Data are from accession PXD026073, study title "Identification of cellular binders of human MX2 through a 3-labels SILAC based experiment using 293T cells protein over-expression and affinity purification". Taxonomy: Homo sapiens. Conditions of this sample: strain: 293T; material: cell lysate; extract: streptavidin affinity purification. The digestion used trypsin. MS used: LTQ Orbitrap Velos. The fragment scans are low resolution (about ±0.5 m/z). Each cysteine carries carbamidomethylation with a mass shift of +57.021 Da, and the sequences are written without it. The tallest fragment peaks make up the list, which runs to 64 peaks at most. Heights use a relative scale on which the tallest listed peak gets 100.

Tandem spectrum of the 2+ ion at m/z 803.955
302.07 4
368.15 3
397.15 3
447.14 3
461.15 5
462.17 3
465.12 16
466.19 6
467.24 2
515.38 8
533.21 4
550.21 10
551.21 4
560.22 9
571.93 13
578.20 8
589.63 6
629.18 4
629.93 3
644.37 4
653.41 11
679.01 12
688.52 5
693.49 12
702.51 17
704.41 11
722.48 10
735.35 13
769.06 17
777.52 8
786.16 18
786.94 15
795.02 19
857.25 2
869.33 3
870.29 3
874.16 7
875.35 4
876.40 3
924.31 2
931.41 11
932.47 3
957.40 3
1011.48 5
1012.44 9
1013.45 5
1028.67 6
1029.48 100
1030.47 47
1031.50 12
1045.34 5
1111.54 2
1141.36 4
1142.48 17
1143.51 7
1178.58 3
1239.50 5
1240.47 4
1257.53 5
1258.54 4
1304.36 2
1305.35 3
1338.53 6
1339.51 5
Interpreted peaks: y3 at 368.15; b4-H2O at 447.14; b4 at 465.12; b4 M+1 at 466.19; y9 2+ at 515.38; a5 at 550.21; b5-H2O at 560.22; y10 2+ at 571.93; b5 at 578.20; y12 2+ at 679.01; y6 at 704.41; y13 2+ at 722.48; prec-H2O 2+ at 795.02; y9-NH3 at 1012.44; y9-NH3 M+1 at 1013.45; y9 at 1029.48; y9 M+1 at 1030.47
Best match: YSVDIPLDK[+8.0142]TVVNK[+8.0142]
ID confidence: very strong, 99%
Modifications: a heavy SILAC label on K9 and a heavy SILAC label on K14 | Molecular formula: C60[13C]12H119N13[15N]4O23 | Calculated monoisotopic mass: 1605.8949 Da | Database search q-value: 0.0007 | Protein: Large ribosomal subunit protein eL27 (RPL27, P61353) | Residues: 85-98 | Organism: Homo sapiens | Order not shown by the fragments: V3-D4, P6-D8, K9-V11, V12-K14